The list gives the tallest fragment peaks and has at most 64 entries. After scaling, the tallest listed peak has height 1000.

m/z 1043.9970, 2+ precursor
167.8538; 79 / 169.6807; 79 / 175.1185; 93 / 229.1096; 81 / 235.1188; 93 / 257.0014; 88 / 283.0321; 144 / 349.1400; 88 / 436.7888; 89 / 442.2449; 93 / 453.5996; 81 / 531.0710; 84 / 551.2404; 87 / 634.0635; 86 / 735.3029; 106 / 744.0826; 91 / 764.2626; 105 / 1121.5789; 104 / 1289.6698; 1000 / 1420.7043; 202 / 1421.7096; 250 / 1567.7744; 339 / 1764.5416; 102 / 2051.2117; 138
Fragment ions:
175.1185,y1 +R
551.2404,y5
1121.5789,y11
1289.6698,y13 +PA
1420.7043,y14 +M
1567.7744,y15 +F
1421.7096,y14 isotope
Matches: {"NANGYFMPATVISGISDSSR": "90%"}
PTMs: none
Calculated monoisotopic mass: 2085.9790 Da
Intensity explained: 56%
Source protein: 2-aminomuconic semialdehyde dehydrogenase (ALDH8A1, A0A671W9X5)
Protein's organism: Sparus aurata
Measured neutral mass: 2085.979 Da

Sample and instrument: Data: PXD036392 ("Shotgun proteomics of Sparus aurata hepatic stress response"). The sample originates from Sparus aurata. Protein digestion was performed with trypsin. Data acquired on Q Exactive.